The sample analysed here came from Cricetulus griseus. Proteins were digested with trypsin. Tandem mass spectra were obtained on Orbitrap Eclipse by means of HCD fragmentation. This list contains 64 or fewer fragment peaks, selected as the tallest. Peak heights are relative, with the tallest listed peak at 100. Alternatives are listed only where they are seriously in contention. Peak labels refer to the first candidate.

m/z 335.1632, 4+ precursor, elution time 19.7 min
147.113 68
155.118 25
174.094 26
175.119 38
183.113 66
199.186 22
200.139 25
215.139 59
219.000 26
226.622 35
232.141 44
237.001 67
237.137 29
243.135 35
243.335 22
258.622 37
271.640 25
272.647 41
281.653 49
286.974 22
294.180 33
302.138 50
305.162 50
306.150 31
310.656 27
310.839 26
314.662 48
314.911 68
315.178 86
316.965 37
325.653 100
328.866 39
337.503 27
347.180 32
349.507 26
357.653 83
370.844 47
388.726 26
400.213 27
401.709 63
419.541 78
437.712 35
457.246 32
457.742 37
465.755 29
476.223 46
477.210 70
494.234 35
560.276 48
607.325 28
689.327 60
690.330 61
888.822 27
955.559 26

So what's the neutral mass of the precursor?
The neutral mass is 1336.624 Da, from (m/z − 1.00728) × 4.

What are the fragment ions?
175.119 y1 +R
232.141 y2 +G
258.622 y4++ +HM[Oxidation]
302.138 y5++ +S
370.844 y9+++
494.234 b4
607.325 b5 +I
315.178 y3-CH4SO
226.622 y4-CH4SO++
357.653 y6-NH3++
347.180 b3-H2O
174.094 b3-H2O++
476.223 b4-H2O
477.210 b4-NH3
200.139 a2

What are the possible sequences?
QVHEIQSHM[Oxidation]GR
Confidence: very strong

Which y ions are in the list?
y1, y2, y4, y5 and y9.